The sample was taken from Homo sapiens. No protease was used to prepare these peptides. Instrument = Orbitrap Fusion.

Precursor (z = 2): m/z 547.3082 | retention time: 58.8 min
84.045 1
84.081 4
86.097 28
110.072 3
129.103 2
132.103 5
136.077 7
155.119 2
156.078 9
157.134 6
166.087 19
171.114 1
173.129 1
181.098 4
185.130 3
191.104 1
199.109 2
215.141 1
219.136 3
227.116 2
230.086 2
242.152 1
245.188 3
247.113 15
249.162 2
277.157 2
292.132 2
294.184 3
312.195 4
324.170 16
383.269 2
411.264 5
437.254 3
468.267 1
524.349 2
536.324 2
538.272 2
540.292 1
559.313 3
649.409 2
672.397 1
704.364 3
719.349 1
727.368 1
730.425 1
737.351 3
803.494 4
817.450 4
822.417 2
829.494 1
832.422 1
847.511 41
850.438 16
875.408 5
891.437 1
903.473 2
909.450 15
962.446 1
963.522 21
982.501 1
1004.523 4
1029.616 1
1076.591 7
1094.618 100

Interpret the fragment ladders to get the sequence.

Precursor record: m/z 547.3082 | charge 2+ | neutral mass 1092.602 Da.

The y series goes from the C-terminus, and its starting value is water plus a proton (19.018):
y1 156.078: +137.060 = H
y2 227.116: +71.038 = A
y3 324.170: +97.054 = P
y4 437.254: +113.084 = L/I
y5 536.324: +99.070 = V
y6 649.409: +113.085 = L/I
y8 847.511: +198.102 = a gap (could be P + T, in either order)
Last y -> MH+ (whole peptide): 246.10 = a gap (could be M(+15.99) + V, in either order)

Sequence with mass gaps: <gap 246.10><gap 198.102>LVLPAH. Read L as L or I.

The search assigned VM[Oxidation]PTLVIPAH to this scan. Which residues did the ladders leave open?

The gap of 246.10 is VM[Oxidation], calculated 246.104.
The gap of 198.102 is PT, calculated 198.100.
Whole peptide: calculated 1092.600 Da, measured 1092.602.

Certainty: 0.99
Fragment annotation: 86.097 L/I immonium | 110.072 H immonium | 156.078 y1 | 227.116 y2 | 247.113 b2 | 294.184 int. PTL-H2O | 312.195 int. PTL | 324.170 y3 | 411.264 int. PTLV | 437.254 y4 | 524.349 int. PTLVI | 536.324 y5 | 540.292 b5-H2O | 649.409 y6 | 829.494 y8-H2O | 847.511 y8